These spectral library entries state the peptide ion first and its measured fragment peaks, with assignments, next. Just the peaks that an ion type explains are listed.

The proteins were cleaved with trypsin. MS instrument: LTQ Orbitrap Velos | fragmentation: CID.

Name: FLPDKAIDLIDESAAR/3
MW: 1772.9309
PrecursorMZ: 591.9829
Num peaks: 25
217.081 13 int. ES
233.164 171 a2
246.156 22 y2
261.159 150 b2
317.192 43 y3
381.193 25 y7 2+
404.224 75 y4
437.733 16 y8 2+
450.743 13 b8 2+
505.266 262 y14 3+
507.286 83 b9 2+
533.267 67 y5
563.828 260 b10 2+
621.342 55 b11 2+
648.293 292 y6
685.861 66 b12 2+
748.389 59 y14-H2O 2+
755.895 16 b14-H2O 2+
756.390 17 b14-NH3 2+
757.394 999 y14 2+
761.376 51 y7
764.897 26 b14 2+
800.415 18 b15 2+
900.477 17 b8
1013.565 62 b9
Posterior probability: 99%